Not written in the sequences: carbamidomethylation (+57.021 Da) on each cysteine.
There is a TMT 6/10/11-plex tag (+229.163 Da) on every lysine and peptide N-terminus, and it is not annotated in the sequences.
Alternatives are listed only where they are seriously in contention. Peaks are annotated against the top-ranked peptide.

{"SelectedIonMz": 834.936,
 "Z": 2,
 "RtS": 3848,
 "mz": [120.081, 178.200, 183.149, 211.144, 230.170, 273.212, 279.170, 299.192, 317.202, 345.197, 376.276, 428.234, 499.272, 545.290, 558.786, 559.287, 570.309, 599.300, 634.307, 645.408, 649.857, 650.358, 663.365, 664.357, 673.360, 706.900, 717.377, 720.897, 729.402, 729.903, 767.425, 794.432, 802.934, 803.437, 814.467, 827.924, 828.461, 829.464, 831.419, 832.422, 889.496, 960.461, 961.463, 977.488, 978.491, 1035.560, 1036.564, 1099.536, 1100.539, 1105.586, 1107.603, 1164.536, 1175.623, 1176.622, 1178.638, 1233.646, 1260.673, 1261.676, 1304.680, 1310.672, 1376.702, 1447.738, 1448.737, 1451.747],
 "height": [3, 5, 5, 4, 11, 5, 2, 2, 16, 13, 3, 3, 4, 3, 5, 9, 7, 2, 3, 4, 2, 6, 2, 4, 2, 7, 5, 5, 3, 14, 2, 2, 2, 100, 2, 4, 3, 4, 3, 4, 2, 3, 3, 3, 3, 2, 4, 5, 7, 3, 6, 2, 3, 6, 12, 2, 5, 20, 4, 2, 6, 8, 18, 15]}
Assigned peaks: 279.17 -> y2, 645.41 -> y5, 1035.56 -> y8, 345.20 -> b1, 634.31 -> b4, 545.29 -> y9-NH3 2+, 1260.67 -> y11-CH4SO, 428.23 -> b2-CH4SO, 499.27 -> b3-CH4SO, 570.31 -> b4-CH4SO, 717.38 -> b5-CH4SO, 831.42 -> b6-CH4SO, 960.46 -> b7-CH4SO, 317.20 -> a1, 802.93 -> precursor-CH4SO 2+, 120.08 -> immonium F, 230.17 -> tag ion, 832.42 -> b6-CH4SO iso1, 961.46 -> b7-CH4SO iso1
Likeliest peptide: DM[Oxidation]AAFNERPIIF, probability 30%

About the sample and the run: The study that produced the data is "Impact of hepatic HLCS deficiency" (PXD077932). The sample derives from Mus musculus. Sample details: run type: fraction series; material: liver; genotype: Hlcs floxed; time: 24 h fasted; tmt mix: eGFP-injected control and iCre-injected Hlcs liver knockout; fraction: 14. The proteins were cleaved with trypsin. Spectra were acquired by HCD fragmentation; the instrument was Orbitrap Fusion Lumos.